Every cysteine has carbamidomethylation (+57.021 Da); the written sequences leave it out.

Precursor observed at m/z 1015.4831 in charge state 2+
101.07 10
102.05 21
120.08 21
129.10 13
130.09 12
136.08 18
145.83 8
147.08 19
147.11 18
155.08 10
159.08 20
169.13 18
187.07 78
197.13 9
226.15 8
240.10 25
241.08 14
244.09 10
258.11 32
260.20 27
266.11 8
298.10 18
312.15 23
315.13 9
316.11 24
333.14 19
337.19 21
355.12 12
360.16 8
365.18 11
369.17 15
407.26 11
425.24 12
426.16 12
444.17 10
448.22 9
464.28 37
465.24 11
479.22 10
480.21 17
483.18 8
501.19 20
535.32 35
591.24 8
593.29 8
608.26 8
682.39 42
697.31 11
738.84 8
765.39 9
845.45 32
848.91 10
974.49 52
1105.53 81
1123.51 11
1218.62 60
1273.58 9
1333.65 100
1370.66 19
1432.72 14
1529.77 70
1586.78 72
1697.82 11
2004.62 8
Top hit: GEEQGPVDLMEYFAGFLK
Conf.: 99%
Elemental formula: C93H136N20O29S
Calculated monoisotopic mass: 2028.9503 Da
Error: +0.7 ppm
Bond coverage: 16 of 17
Protein match: tRNA wybutosine-synthesizing protein 5-like (LOC116302340, A0A6P8IL35)
Identified fragments: imm. Q at 101.07, imm. E at 102.05, imm. F at 120.08, y1-H2O at 129.10, y1-NH3 at 130.09, imm. Y at 136.08, y1 at 147.11, GP internal at 155.08, a2 at 159.08, PV-CO internal at 169.13, b2 at 187.07, PV internal at 197.13, EQ-H2O internal at 240.10, EQ internal at 258.11, y2 at 260.20, b3-H2O at 298.10, PVD internal at 312.15, EQG internal at 315.13, b3 at 316.11, DLM internal at 360.16, GPVD internal at 369.17, y3 at 407.26, PVDL internal at 425.24, b4-H2O at 426.16, b4 at 444.17, y4 at 464.28, b5-H2O at 483.18, b5 at 501.19, y5 at 535.32, y6 at 682.39, b7 at 697.31, y13 2+ at 765.39, y7 at 845.45, y15-H2O 2+ at 848.91, y8 at 974.49, y9 at 1105.53, y10 at 1218.62, y11 at 1333.65, y12 at 1432.72, y13 at 1529.77, y14 at 1586.78, y15-NH3 at 1697.82

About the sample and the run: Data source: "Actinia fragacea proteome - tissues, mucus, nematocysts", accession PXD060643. Organism: Actinia fragacea. Recorded for this sample: material: nematocysts; extract: SDT buffer protein extract, trypsin digest. The proteins were cleaved with trypsin. Measured on Q Exactive HF.